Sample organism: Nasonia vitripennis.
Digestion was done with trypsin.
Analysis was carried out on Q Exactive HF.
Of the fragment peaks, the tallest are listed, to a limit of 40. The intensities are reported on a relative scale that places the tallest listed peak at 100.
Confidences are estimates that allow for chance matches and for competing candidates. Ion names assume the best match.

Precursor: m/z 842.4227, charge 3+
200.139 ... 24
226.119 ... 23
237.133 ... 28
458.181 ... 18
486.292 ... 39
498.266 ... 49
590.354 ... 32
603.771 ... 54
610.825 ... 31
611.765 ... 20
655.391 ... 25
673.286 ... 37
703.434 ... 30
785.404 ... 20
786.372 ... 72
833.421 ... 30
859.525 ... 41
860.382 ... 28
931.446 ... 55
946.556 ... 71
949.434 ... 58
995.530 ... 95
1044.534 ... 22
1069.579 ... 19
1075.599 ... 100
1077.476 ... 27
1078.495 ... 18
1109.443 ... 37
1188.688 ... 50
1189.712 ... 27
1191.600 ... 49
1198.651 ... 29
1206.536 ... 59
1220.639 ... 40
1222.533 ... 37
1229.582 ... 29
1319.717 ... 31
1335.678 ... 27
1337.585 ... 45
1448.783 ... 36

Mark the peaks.
590.354 [y5], 703.434 [y6], 859.525 [y8], 946.556 [y9], 1075.599 [y10], 1188.688 [y11], 1319.717 [y12], 1448.783 [y13], 673.286 [b6], 786.372 [b7], 949.434 [b8], 1206.536 [b10], 603.771 [b10(2+)], 1337.585 [b11], 486.292 [y4-17]

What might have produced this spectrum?
1. TREGNDLYQEMIESGVISLKDK	very high, 99%

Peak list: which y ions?
y5, y6, y8, y9, y10, y11, y12 and y13.